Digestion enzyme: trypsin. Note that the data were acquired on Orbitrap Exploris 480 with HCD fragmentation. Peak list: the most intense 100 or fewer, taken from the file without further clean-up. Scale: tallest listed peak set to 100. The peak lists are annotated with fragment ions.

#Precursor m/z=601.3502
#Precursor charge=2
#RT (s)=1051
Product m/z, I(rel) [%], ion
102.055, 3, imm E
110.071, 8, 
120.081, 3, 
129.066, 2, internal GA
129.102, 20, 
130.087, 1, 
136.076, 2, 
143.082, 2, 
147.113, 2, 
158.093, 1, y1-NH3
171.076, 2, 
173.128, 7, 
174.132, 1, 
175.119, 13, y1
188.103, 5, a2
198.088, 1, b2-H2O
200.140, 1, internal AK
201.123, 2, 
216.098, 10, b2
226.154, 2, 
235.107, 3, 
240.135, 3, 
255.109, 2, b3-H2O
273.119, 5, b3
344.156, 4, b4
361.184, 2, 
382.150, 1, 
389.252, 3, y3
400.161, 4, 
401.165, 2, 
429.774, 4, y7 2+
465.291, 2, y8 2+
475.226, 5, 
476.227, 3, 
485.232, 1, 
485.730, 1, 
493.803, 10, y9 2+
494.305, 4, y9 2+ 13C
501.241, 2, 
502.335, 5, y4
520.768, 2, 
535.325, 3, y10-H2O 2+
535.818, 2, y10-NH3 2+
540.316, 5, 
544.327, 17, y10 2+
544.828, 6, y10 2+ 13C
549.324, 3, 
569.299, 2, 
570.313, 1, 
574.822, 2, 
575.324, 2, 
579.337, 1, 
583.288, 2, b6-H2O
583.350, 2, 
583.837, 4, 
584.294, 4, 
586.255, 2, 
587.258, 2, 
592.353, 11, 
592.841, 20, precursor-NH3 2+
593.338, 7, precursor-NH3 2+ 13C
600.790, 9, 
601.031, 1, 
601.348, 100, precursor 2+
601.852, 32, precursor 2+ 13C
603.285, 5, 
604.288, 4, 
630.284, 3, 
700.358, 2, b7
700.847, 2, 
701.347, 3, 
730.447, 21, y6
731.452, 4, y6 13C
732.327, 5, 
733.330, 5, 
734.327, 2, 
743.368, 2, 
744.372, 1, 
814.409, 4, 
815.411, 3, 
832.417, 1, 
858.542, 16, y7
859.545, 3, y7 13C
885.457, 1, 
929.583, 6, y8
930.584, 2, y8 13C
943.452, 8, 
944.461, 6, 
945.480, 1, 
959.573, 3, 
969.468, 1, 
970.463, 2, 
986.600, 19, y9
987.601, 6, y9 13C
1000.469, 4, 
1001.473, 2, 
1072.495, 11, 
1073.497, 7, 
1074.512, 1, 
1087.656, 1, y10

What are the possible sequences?
NTGAKEVLTIR - 99%

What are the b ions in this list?
b2, b3, b4 and b7.

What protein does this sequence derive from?
Large ribosomal subunit protein uL14 (rplN, F0RF02, Cellulophaga lytica), residues 13 to 23.

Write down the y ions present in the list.
y1, y3, y4, y6, y7, y8, y9 and y10.

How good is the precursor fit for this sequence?
theoretical_mz=601.3486; error=+2.7 ppm.